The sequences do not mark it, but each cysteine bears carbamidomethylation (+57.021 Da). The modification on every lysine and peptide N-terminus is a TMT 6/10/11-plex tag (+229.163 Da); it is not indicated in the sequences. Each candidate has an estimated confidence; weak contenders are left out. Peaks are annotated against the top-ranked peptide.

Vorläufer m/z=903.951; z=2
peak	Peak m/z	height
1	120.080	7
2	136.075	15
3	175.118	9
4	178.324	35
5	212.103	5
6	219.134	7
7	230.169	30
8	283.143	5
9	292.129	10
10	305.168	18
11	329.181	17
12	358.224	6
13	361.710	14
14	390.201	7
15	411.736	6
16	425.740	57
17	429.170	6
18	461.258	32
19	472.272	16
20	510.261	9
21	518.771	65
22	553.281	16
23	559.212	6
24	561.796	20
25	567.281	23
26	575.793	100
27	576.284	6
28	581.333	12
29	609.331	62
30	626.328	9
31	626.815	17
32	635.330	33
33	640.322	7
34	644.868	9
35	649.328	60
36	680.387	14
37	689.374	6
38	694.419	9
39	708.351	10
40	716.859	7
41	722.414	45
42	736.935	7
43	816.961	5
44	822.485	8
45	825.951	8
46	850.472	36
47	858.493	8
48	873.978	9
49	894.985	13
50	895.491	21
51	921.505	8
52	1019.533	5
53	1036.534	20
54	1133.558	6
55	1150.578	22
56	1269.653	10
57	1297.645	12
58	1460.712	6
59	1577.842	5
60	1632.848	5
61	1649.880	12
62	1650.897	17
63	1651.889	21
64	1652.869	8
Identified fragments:
y2 +TV	219.134
b1 +Q	358.224
b2 +N	472.272
b3 +H	609.331
b4 +L	722.414
b5 +Q	850.472
b6 +A	921.505
b6++	461.258
b7 +D	1036.534
b7++	518.771
b8 +N	1150.578
b8++	575.793
b9 +F	1297.645
b9++	649.328
b10 +Y	1460.712
y3-H2O	329.181
b8-NH3	1133.558
b8-NH3++	567.281
b9-H2O++	640.322
a3	581.333
a4	694.419
a9	1269.653
int. YQ	292.129
int. QADN	429.170
immonium F	120.080
immonium Y	136.075
intact tag	230.169
Proposed peptide: QNHLQADNFYQTV
Assignment confidence: almost certain, 99%
Modified residues: only the fixed ones; Formula: C77[13C]4H120N21[15N]O25; Theoretical neutral mass: 1805.8900 Da; Explained intensity: 58%; Bonds covered: 11 of 12; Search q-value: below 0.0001; From protein: Cysteine-rich motor neuron 1 protein (CRIM1, Q9NZV1); Species: Homo sapiens

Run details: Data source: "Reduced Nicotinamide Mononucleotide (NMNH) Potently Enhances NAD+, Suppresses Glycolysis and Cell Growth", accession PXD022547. Species of origin: Homo sapiens. Recorded for this sample: material: cultured cells. Digested with trypsin. Measured on Orbitrap Fusion Lumos (HCD).